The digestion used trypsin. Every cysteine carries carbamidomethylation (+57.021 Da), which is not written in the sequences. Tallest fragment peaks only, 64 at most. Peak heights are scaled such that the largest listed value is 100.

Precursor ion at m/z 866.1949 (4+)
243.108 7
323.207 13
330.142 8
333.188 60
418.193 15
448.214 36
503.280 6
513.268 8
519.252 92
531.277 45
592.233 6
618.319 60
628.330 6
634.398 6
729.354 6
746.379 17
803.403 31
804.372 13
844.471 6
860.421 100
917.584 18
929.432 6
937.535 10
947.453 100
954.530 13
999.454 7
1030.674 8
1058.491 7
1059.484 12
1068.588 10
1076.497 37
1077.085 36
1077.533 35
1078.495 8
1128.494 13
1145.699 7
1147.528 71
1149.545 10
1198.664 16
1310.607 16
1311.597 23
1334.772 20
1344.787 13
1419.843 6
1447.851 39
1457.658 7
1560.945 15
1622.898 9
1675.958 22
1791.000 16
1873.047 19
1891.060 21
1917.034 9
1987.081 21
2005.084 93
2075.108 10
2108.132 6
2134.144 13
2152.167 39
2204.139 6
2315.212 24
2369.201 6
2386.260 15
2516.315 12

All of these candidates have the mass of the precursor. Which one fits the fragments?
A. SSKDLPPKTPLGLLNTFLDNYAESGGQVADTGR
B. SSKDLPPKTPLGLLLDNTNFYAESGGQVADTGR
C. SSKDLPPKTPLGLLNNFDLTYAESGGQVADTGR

It is B, SSKDLPPKTPLGLLLDNTNFYAESGGQVADTGR. Matched b and y fragment ions: 22 for A, 27 for B and 23 for C.

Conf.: confident
Identified fragments: [(243.108, "internal-GGQ"), (323.207, "internal-PPK"), (330.142, "internal-NTN"), (333.188, "y3"), (418.193, "b4"), (448.214, "y4"), (503.280, "a5"), (513.268, "b5-H2O"), (519.252, "y5"), (531.277, "b5"), (618.319, "y6"), (628.330, "b6"), (729.354, "y7-NH3"), (746.379, "y7"), (803.403, "y8"), (860.421, "y9"), (929.432, "y10-H2O"), (947.453, "y10"), (954.530, "b9"), (999.454, "y19-NH3++"), (1058.491, "y11-H2O"), (1076.497, "y11"), (1077.533, "b31+++"), (1147.528, "y12"), (1149.545, "y22++"), (1310.607, "y13"), (1334.772, "b13"), (1447.851, "b14"), (1457.658, "y14"), (1560.945, "b15"), (1675.958, "b16"), (1873.047, "b18-H2O"), (1891.060, "b18"), (1987.081, "b19-H2O"), (2005.084, "b19"), (2134.144, "b20-H2O"), (2152.167, "b20"), (2315.212, "b21"), (2386.260, "b22")]